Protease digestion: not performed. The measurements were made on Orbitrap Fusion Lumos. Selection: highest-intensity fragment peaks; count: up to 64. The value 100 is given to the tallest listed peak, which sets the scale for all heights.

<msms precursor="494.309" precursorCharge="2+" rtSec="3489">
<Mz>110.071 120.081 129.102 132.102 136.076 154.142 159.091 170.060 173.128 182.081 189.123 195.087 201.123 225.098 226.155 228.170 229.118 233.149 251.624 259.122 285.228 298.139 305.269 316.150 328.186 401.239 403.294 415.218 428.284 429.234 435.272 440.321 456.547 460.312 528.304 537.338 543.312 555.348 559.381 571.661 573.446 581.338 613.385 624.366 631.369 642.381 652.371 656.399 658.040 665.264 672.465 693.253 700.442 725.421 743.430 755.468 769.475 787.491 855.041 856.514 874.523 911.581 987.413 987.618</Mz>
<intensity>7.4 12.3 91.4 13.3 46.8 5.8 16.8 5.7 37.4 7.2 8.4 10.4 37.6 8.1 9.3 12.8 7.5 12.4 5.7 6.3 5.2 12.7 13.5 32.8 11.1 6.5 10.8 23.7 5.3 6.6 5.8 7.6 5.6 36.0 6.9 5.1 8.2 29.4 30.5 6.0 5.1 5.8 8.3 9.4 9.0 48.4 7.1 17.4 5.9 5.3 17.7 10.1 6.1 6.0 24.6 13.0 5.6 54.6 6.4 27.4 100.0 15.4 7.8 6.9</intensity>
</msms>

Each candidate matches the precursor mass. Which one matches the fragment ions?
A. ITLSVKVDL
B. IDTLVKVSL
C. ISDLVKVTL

Option C. Number of matched b and y ions: 3 for A, 5 for B and 14 for C.

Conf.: very high, 99%
Fragment annotation:
132.10 → y1
173.13 → a2
201.12 → b2
228.17 → int. VK
229.12 → int. DL
233.15 → y2
298.14 → b3-H2O
316.15 → b3
328.19 → int. DLV
401.24 → a4
415.22 → int. SDLV
428.28 → int. VKVT
429.23 → b4
440.32 → int. LVKV
460.31 → y4
528.30 → b5
559.38 → y5
656.40 → b6
672.47 → y6
755.47 → b7
769.48 → y7-H2O
787.49 → y7
856.51 → b8
874.52 → y8